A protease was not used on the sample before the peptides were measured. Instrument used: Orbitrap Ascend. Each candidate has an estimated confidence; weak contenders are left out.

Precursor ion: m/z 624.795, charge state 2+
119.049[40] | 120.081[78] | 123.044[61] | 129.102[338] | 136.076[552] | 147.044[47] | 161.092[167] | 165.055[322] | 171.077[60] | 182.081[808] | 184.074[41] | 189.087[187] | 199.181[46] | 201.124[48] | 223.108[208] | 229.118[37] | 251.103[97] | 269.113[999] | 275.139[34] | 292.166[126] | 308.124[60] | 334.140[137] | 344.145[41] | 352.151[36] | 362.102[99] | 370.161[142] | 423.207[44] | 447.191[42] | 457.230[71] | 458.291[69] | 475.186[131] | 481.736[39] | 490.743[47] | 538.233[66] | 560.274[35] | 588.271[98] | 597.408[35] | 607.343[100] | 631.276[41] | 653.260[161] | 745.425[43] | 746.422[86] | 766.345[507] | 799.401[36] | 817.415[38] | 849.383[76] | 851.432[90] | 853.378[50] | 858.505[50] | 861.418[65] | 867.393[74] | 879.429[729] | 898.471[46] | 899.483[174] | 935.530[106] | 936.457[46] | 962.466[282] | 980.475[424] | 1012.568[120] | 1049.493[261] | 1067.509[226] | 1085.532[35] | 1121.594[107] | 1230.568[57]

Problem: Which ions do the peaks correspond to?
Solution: [(182.081, "y1"), (269.113, "y2"), (370.161, "y3"), (292.166, "b2"), (423.207, "b3"), (538.233, "b4"), (653.260, "b5"), (766.345, "b6"), (879.429, "b7"), (980.475, "b8"), (490.743, "b8^2+"), (1067.509, "b9"), (251.103, "y2-H2O"), (352.151, "y3-H2O"), (275.139, "b2-NH3"), (861.418, "b7-H2O"), (962.466, "b8-H2O"), (481.736, "b8-H2O^2+"), (1049.493, "b9-H2O"), (851.432, "a7"), (161.092, "int. TS-CO"), (171.077, "int. TS-H2O"), (189.087, "int. TS"), (201.124, "int. DL-CO"), (229.118, "int. DL"), (344.145, "int. DDL"), (362.102, "int. MDD"), (457.230, "int. DDLL"), (475.186, "int. MDDL"), (136.076, "Imm-Y")]

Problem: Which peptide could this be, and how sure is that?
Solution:
  YKMDDLLTSY 99%